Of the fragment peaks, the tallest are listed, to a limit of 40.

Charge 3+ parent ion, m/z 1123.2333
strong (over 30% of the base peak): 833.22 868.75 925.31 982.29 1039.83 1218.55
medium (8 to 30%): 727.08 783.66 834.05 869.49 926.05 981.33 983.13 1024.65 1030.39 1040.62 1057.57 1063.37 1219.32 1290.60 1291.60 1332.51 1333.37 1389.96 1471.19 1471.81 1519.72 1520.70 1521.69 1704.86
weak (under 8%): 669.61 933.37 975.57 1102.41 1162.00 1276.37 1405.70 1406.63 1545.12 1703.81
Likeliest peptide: [+229.1629]-AAFSC[+57.0215]DK[+229.1629]VDIVAINDPFIDLNYM[+15.9949]VY (99%)
Modifications: a TMT 6/10/11-plex tag on the N-terminus, carbamidomethylation on C5, a TMT 6/10/11-plex tag on K7 and oxidation on M23
Calculated monoisotopic mass: 3366.6922 Da
Mass error: -4.2 ppm
Specificity: one end was not made by the enzyme
Matched peaks: {"933.37": "y7", "1290.60": "y10 +PFI", "1405.70": "y11 +D", "1519.72": "y12 +N", "1703.81": "y14 +AI", "669.61": "b8(2+)", "727.08": "b9(2+) +D", "783.66": "b10(2+) +I", "833.22": "b11(2+) +V", "868.75": "b12(2+) +A", "925.31": "b13(2+) +I", "982.29": "b14(2+) +N", "1039.83": "b15(2+) +D", "1162.00": "b17(2+) +PF", "1218.55": "b18(2+) +I", "1332.51": "b20(2+) +DL", "1471.19": "b22(2+) +NY"}

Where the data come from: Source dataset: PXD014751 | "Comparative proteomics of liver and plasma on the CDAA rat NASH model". Sample: Rattus norvegicus. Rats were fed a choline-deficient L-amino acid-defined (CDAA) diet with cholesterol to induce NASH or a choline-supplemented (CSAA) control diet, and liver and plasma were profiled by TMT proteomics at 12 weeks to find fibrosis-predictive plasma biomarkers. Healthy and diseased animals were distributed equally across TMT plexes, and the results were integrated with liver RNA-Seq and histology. Digestion of the proteins employed trypsin. Precursors were fragmented using CID; instrument: Orbitrap Fusion Lumos. Fragment tolerance: 0.5 m/z.